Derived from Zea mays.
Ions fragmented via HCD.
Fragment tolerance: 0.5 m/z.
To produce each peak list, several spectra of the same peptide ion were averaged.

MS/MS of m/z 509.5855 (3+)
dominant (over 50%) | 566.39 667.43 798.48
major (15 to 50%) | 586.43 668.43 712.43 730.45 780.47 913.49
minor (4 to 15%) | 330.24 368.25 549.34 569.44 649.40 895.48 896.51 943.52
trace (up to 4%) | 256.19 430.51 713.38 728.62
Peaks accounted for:
| m/z | ion |
|---|---|
| 256.19 | y2-H2O+ |
| 549.34 | y4-NH3+ |
| 566.39 | y4+ |
| 586.43 | a5+ |
| 649.40 | y5-H2O+ |
| 667.43 | y5+ |
| 668.43 | y5+ M+1 |
| 712.43 | b6-NH3+ |
| 713.38 | b6-NH3+ M+1 |
| 780.47 | y6-H2O+ |
| 798.48 | y6+ |
| 895.48 | y7-H2O+ |
| 896.51 | y7-H2O+ M+1 |
| 913.49 | y7+ |
| 943.52 | b8-H2O+ |
Candidates, best first:
- RFPNVDMTYEVR (90%)
Cleavages seen: 4 of 11